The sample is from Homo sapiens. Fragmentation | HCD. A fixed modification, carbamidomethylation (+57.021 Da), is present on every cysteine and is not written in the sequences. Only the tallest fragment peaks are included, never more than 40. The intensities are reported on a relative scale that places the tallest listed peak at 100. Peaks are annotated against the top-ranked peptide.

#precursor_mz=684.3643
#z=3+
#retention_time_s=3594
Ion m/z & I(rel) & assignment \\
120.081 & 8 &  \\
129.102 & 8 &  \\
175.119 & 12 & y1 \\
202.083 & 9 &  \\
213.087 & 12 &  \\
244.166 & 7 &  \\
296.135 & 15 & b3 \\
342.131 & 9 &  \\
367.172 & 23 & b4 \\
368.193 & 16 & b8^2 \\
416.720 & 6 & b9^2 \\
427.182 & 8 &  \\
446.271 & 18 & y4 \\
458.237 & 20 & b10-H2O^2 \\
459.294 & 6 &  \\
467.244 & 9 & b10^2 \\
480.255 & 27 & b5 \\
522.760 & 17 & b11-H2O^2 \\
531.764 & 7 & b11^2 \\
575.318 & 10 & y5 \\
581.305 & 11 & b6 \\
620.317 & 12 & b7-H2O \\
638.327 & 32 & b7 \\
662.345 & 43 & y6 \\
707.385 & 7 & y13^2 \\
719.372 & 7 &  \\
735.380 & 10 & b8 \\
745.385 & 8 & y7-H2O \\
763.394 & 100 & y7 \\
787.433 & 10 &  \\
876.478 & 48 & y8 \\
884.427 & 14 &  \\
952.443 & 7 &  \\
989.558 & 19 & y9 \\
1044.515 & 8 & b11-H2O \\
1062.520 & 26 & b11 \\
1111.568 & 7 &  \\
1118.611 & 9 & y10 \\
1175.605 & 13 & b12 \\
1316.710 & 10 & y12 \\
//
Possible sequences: {"SAHAITGPPTELITSEVTAR": 0.99}
Mods: none
Elemental formula: C88H147N25O31
Monoisotopic mass: 2050.0695 Da
Error: +0.8 ppm
Organism: Homo sapiens
Measured neutral mass: 2050.071 Da
Residues whose order the peaks leave open: S1-H3, V17-A19